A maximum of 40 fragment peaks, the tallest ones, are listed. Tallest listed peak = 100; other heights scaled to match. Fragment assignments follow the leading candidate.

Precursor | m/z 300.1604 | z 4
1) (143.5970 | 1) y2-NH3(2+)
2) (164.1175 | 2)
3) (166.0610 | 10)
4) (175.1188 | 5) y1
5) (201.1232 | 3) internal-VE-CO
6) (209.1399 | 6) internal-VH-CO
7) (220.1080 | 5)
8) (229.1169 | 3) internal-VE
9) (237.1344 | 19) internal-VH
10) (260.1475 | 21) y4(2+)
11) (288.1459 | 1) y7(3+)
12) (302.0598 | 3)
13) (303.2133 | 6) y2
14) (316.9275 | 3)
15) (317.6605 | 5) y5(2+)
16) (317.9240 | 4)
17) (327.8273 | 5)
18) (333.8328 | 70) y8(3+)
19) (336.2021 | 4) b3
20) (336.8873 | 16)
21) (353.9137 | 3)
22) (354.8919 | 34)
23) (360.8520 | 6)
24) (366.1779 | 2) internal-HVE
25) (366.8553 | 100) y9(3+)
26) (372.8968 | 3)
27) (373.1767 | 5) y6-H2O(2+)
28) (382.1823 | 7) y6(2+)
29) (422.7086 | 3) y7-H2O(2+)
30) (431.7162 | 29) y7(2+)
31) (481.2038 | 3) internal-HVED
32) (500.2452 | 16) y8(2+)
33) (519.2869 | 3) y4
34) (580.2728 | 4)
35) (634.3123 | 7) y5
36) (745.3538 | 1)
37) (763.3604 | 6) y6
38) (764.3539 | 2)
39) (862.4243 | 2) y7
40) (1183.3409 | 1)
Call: VVHVEDSEKR (confidence 99%)
Formula: C50H84N16O18
Error: -2.0 ppm
Cleavages seen: 8 of 9
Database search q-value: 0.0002
Species: Schizosaccharomyces pombe
Observed mass: 1196.612 Da
Order not fixed by the main ion series: S7-E8

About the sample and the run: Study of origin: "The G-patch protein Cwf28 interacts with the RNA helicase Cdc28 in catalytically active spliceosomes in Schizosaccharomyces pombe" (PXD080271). The sample is from Schizosaccharomyces pombe. Sample conditions: strain: h- cwf28-TAP::KanMX4; genotype: Cwf28 C-terminally TAP-tagged; material: tandem affinity purification eluate from cells; treatment: bait: Cwf28-TAP; medium: YE + 5S, 32 °C; extract: tandem affinity purification, tryptic digest. The digest was prepared with trypsin. The instrument was LTQ Orbitrap Elite, and the fragmentation method was HCD.